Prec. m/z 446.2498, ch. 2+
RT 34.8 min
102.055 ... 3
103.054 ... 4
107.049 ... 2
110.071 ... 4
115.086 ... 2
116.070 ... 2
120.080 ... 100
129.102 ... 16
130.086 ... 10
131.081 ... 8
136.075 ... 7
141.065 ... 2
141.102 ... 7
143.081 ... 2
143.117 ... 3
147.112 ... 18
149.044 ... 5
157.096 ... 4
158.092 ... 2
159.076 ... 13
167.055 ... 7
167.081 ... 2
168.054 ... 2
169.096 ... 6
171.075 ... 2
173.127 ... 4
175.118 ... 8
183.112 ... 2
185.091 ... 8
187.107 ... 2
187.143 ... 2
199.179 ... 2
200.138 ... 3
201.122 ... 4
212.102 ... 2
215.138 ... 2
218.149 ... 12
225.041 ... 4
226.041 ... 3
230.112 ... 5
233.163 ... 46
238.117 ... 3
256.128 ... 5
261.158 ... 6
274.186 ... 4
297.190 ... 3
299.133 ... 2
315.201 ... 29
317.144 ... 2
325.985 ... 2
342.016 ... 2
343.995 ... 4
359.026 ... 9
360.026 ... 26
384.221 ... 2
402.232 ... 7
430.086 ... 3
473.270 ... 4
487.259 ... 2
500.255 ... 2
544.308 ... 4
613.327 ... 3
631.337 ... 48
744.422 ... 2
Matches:
1) FISAASPAK (99%)
Modified residues: none
Chemical formula: C41H66N10O12
Calculated monoisotopic mass: 890.4862 Da
Error: -1.3 ppm
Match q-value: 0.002
Measured neutral mass: 890.485 Da
Ion assignments: internal-AA-CO = 115.086 | immonium F = 120.080 | y1-H2O = 129.102 | y1-NH3 = 130.086 | internal-SA-CO = 131.081 | internal-SA-H2O = 141.065 | internal-PA-CO = 141.102 | internal-AA = 143.081 | y1 = 147.112 | internal-SP-CO = 157.096 | internal-SA = 159.076 | internal-SP-H2O = 167.081 | internal-PA = 169.096 | internal-SP = 185.091 | y2-H2O = 200.138 | y2-NH3 = 201.122 | internal-SAA-H2O = 212.102 | y2 = 218.149 | internal-SAA = 230.112 | a2 = 233.163 | internal-ASP-H2O = 238.117 | internal-ASP = 256.128 | b2 = 261.158 | y3-H2O = 297.190 | y3 = 315.201 | internal-SAAS = 317.144 | y4-H2O = 384.221 | y4 = 402.232 | y5 = 473.270 | y6 = 544.308 | y7-H2O = 613.327 | y7 = 631.337 | y8 = 744.422

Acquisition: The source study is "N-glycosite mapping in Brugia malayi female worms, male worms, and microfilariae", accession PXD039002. The biological material was derived from Brugia malayi. Recorded for this sample: material: microfilariae; time: microfilariae; treatment: PNGase F deglycosylation in 18O water; extract: total tryptic peptides (no enrichment). The protein sample was treated with trypsin for digestion. How were the spectra acquired? On Q Exactive, using HCD.